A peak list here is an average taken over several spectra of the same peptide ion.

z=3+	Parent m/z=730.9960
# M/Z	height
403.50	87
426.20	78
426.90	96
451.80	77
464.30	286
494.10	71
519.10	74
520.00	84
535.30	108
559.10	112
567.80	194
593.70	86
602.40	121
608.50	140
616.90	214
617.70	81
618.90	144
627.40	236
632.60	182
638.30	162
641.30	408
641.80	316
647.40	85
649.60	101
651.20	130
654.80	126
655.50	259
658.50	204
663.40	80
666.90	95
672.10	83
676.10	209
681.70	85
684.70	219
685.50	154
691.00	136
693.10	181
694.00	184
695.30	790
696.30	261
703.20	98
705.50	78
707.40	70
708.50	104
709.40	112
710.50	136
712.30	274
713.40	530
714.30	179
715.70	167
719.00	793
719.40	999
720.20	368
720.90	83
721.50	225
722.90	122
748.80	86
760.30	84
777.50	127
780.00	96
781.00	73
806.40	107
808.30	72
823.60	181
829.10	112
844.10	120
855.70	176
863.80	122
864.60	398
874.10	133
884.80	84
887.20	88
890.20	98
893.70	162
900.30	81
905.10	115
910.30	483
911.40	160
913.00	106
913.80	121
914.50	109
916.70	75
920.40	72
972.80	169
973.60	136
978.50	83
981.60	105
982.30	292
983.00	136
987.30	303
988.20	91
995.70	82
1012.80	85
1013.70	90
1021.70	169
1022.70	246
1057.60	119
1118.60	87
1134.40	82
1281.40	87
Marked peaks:
- y4+, 464.30
- y5+ +A, 535.30
- y6+ +C, 638.30
- y7+ +G, 695.30
- y9+ +SQ, 910.30
- y16++, 913.80
- y17++ +H, 982.30
- b8+, 987.30
- b9+ +F, 1134.40
- b9++, 567.80
- b10+ +F, 1281.40
- b10++, 641.30
- b11++ +S, 684.70
- b12++ +Q, 748.80
- b13++ +G, 777.50
- b14++ +C, 829.10
- b15++ +A, 864.60
- b16++ +P, 913.00
- y7+ M+1, 696.30
- y9+ M+1, 911.40
- b8+ M+1, 988.20
Top candidate: INHCKFDEFFSQGCAPGYK (confidence 0.99)
Mods: none
Share of listed intensity explained: 29%
Bond coverage: 11 of 18
Protein match: Serotransferrin (Tf, P12346)
Residues: 492-510
Organism: Rattus norvegicus
Order not shown by the fragments: I1-N2, C4-E8, G17-K19

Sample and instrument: The sample under study is from Rattus norvegicus. Peptide fragmentation: CID. Fragments were measured at unit resolution, so match them within 0.5 m/z.